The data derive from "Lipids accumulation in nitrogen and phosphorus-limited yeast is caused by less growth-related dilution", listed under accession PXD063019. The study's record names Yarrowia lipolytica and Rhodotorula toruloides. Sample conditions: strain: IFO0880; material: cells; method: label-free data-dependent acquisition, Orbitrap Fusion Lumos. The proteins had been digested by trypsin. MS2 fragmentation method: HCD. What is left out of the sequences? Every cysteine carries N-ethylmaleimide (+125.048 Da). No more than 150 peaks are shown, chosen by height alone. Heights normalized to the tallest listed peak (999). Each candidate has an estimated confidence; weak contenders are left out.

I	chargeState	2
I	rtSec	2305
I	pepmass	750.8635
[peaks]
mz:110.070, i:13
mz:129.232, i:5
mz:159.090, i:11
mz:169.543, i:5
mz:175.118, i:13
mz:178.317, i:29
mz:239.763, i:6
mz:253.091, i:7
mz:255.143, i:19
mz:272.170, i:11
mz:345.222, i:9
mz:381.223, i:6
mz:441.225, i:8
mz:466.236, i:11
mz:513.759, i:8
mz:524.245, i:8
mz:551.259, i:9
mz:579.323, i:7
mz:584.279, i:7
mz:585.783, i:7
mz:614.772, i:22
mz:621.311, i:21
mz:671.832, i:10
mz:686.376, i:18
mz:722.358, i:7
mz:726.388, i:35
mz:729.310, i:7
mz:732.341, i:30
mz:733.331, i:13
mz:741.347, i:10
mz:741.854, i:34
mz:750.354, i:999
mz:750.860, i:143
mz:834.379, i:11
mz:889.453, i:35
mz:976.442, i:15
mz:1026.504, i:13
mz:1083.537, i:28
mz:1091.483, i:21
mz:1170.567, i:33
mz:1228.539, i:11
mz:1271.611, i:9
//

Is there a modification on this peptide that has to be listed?
The answer is no.

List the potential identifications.
GTATSGHYFIYQR
ID confidence: 99%

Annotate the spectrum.
750.860 (precursor^2) | 726.388 (y5) | 889.453 (y6) | 741.854 (precursor-18^2) | 1170.567 (y9) | 1083.537 (y8) | 1026.504 (y7) | 110.070 (immonium H) | 175.118 (y1) | 466.236 (y3) | 671.832 (y11^2) | 1271.611 (y10) | 513.759 (y7^2) | 579.323 (y4) | 722.358 (y12^2) | 585.783 (y9^2)

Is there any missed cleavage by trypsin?
There are none.